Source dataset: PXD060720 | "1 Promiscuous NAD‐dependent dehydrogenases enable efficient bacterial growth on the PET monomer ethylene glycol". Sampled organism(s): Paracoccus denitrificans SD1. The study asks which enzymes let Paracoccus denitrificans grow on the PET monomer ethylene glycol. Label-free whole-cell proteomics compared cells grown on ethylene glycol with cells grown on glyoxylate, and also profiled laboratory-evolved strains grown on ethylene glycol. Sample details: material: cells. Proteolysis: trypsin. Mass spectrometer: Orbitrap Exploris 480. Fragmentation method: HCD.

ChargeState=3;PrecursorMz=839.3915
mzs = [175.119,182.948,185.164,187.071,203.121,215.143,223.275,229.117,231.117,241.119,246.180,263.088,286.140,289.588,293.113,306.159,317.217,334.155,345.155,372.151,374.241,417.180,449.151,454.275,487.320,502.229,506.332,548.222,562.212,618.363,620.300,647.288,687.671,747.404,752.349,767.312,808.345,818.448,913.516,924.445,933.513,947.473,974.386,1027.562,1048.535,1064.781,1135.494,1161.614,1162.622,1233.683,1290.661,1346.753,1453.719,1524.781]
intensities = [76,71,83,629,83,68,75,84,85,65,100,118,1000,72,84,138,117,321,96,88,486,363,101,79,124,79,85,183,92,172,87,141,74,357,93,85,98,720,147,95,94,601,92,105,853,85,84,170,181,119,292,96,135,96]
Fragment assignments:
246.180	y2
317.217	y3
374.241	y4
487.320	y5
618.363	y6
747.404	y7
818.448	y8
947.473	y9
1048.535	y10
1161.614	y11
1290.661	y12
1453.719	y13
187.071	b2
286.140	b3
417.180	b4
548.222	b5
647.288	b6
974.386	b9-H2O
203.121	internal-VM-CO
229.117	internal-VE
231.117	internal-VM
263.088	internal-MM
293.113	internal-YE
1162.622	y11 13C
Interpretation: DAVMMVESEAYELTEAEMLGAVK
Confidence: high, 99%
Modifications: none
Mass error: -0.2 ppm
Matched intensity: 71%
Cleavages seen: 17 of 22
Protein: Polyribonucleotide nucleotidyltransferase (pnp, A1B5P9)
Protein positions: 190-212
Organism: Paracoccus denitrificans
Neutral mass: 2515.153 Da